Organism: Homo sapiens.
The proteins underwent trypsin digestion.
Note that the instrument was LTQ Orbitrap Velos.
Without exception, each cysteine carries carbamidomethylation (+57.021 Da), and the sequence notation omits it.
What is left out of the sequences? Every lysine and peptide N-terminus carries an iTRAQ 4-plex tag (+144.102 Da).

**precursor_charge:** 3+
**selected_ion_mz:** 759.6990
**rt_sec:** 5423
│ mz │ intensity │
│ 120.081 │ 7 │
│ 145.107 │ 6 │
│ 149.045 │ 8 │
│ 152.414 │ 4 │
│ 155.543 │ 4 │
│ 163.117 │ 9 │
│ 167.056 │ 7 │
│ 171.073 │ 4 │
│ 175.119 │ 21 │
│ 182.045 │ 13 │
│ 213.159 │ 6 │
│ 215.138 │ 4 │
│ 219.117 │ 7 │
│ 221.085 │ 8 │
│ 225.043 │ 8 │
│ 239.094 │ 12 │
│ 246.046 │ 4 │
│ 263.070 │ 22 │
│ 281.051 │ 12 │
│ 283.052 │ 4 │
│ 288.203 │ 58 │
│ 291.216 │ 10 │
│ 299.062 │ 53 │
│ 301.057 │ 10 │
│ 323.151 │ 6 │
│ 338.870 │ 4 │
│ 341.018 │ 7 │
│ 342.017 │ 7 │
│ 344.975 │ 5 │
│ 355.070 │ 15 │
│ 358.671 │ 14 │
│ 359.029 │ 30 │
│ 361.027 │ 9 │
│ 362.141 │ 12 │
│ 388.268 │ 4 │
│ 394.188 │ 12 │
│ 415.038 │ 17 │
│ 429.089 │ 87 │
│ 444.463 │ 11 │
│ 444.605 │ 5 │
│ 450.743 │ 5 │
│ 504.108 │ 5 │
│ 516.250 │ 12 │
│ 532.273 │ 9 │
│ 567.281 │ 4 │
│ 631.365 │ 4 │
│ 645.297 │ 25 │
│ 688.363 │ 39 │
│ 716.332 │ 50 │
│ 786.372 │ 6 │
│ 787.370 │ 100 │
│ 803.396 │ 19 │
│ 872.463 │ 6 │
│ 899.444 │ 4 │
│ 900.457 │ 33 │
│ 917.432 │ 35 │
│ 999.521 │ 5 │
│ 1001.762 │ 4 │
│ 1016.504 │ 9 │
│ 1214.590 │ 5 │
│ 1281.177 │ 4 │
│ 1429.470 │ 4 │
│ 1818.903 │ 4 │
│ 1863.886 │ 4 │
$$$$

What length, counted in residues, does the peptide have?
Length: 19 residues.

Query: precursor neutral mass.
2276.075 Da, the result of (m/z minus 1.00728) times 3.

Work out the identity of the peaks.
y1+ at 175.119, internal LV at 213.159, internal DM[Oxidation] at 263.070, y2+ at 288.203, internal VDM[Oxidation] at 362.141, b3+ at 516.250, y4+ at 532.273, b4+ at 645.297, y6+ at 688.363, b5+ at 716.332, b6+ at 787.370, y7+ at 803.396, a7+ at 872.463, b7+ at 900.457, y8+ at 917.432, b8+ at 999.521, y9+ at 1016.504

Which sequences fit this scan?
DQQEAALVDM[Oxidation]VNDGVEDLR - 0.99

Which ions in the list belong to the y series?
y1, y2, y4, y6, y7, y8 and y9.

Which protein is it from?
Glutathione S-transferase P (GSTP1, P09211), residues 83 to 101.

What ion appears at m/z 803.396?
Peak at m/z 803.396, assigned y7+: the last 7 residues (DGVEDLR), charge 1+.